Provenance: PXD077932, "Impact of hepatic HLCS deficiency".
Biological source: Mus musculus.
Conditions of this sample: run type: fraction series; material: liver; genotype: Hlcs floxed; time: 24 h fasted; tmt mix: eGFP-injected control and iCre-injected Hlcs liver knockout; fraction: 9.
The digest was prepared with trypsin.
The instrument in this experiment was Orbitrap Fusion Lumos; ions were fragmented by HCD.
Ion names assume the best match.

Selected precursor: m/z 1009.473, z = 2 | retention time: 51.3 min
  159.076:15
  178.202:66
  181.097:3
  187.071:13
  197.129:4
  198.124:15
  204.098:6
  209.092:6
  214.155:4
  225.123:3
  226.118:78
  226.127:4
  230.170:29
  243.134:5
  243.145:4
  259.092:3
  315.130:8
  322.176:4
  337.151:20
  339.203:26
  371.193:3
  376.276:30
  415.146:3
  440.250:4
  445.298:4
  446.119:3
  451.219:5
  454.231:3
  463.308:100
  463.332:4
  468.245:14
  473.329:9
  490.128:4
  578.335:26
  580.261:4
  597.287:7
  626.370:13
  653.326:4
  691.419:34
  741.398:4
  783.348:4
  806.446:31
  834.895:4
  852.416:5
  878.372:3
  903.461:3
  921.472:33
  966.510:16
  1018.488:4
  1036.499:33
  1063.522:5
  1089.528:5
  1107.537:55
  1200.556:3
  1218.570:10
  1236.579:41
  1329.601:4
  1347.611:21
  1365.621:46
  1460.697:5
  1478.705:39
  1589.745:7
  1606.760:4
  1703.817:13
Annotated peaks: a2 159.076 | b2 187.071 | internal QP-CO 198.124 | internal LE-H2O 225.123 | internal QP 226.118 | whole tag 230.170 | internal LE 243.134 | internal EE 259.092 | b3 315.130 | internal PQL 339.203 | internal QLE 371.193 | y1 376.276 | y2-H2O 445.298 | y2 463.308 | internal PQLE 468.245 | y3 578.335 | internal PQLEE 597.287 | b6 653.326 | y4 691.419 | y5 806.446 | y13²⁺ 852.416 | y6-H2O 903.461 | y6 921.472 | y7-H2O 1018.488 | y7 1036.499 | y8-H2O 1089.528 | y8 1107.537 | y9-H2O 1218.570 | y9 1236.579 | y10-H2O 1347.611 | y10 1365.621 | y11-H2O 1460.697 | y11 1478.705 | y12-NH3 1589.745 | y12 1606.760 | y13 1703.817
Potential peptides: {"DAQPQLEEADDDLDSK[+229.1629]": "confident"}
Chemical formula: C80[13C]4H133N20[15N]O36 | Calculated monoisotopic mass: 2016.9327 Da | Share of listed intensity explained: 78% | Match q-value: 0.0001 | Source protein: Rho GDP-dissociation inhibitor 2 (Arhgdib, Q61599) | Species: Mus musculus